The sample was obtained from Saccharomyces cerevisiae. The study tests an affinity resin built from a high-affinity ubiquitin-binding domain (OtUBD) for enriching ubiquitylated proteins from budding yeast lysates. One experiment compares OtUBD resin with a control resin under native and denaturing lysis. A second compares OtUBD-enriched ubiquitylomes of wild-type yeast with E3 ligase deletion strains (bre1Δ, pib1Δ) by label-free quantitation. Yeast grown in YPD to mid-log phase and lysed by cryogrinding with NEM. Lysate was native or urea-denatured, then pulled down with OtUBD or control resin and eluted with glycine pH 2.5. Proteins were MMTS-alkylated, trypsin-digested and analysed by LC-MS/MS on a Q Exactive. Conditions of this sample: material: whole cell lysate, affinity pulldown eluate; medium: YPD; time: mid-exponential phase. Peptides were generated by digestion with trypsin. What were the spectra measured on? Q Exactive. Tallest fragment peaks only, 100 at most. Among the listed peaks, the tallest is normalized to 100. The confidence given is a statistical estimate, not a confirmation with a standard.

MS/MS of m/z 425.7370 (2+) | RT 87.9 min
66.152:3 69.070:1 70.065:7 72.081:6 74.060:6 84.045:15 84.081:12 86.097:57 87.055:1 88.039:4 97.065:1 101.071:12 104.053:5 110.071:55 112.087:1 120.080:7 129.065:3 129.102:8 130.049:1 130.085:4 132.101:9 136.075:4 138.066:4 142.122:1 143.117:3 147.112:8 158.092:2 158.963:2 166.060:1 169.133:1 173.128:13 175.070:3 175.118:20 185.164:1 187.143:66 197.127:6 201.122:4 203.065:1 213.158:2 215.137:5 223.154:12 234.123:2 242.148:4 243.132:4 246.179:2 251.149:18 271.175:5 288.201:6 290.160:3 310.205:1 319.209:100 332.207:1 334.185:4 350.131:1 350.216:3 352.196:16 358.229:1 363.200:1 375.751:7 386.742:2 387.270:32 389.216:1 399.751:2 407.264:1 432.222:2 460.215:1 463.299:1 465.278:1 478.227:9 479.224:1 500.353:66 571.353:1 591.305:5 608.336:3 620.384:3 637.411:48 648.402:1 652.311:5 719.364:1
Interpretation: KAYDLQI (probable)
Modifications: none | Molecular formula: C39H63N9O12 | Error: -0.2 ppm | Protein match: Protein-lysine N-methyltransferase EFM1 (EFM1, P38732) | Protein positions: 579-585
Interpreted peaks:
* 84.045 = imm. Q-NH3
* 84.081 = imm. K-NH3
* 86.097 = imm. L/I
* 88.039 = imm. D
* 101.071 = imm. Q
* 132.101 = y1
* 136.075 = imm. Y
* 242.148 = y2-H2O
* 243.132 = y2-NH3
* 363.200 = b3
* 460.215 = b4-H2O
* 478.227 = b4
* 591.305 = b5
* 719.364 = b6